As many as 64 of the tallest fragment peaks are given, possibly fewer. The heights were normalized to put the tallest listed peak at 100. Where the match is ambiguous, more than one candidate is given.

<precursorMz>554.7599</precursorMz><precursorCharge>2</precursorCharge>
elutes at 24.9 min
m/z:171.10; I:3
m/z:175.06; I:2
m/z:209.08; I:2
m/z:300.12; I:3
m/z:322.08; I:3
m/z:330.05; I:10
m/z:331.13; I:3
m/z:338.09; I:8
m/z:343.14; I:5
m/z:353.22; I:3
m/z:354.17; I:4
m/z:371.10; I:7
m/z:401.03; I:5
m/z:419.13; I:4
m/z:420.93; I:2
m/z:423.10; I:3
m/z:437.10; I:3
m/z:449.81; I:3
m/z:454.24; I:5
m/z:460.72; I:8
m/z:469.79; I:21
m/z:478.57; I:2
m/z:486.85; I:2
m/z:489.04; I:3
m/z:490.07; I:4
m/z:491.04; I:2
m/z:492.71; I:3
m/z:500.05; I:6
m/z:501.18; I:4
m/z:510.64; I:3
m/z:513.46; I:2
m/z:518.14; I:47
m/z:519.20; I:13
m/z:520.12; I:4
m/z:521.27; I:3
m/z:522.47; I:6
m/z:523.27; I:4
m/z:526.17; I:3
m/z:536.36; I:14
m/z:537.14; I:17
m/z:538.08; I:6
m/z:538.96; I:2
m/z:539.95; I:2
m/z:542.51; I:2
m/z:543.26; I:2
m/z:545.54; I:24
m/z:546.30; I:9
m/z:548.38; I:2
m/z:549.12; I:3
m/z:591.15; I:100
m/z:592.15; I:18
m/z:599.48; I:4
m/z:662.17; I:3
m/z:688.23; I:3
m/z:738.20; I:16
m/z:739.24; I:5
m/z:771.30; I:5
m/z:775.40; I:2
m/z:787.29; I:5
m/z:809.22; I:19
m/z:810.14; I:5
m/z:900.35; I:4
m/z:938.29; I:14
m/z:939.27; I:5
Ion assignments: 175.06 -> y1+ +R, 338.09 -> y2+ +M(+31.99), 437.10 -> y3+ +V, 591.15 -> y5+ +PG, 738.20 -> y6+ +M(+15.99), 809.22 -> y7+ +A, 938.29 -> y8+ +E, 469.79 -> y8++, 171.10 -> b2+ +AV, 300.12 -> b3+ +E, 371.10 -> b4+ +A, 518.14 -> b5+ +M(+15.99), 771.30 -> b8+ +PGV, 419.13 -> y3-H2O+, 460.72 -> y8-H2O++, 500.05 -> b5-H2O+, 343.14 -> a4+, 545.54 -> precursor-H2O++, 592.15 -> y5+ iso1, 739.24 -> y6+ iso1, 810.14 -> y7+ iso1, 939.27 -> y8+ iso1
Call: AVEAM(+15.99)PGVM(+31.99)R (0.90)
Modified residues: oxidation on M5 and dioxidation on M9 | Chemical formula: C44H77N13O16S2 | Monoisotopic mass: 1107.5053 Da | Explained intensity: 65% | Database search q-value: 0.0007 | Species: Escherichia coli | Order taken from the database: A1-V2, P6-G7

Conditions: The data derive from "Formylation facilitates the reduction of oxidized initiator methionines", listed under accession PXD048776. This sample is of Escherichia coli origin. The sample: method: C18 nanoLC, Orbitrap Fusion Lumos, positive mode, DDA CID. Enzyme: trypsin. Fragmented using CID. Low-resolution MS/MS; allow 0.5 m/z on fragment masses.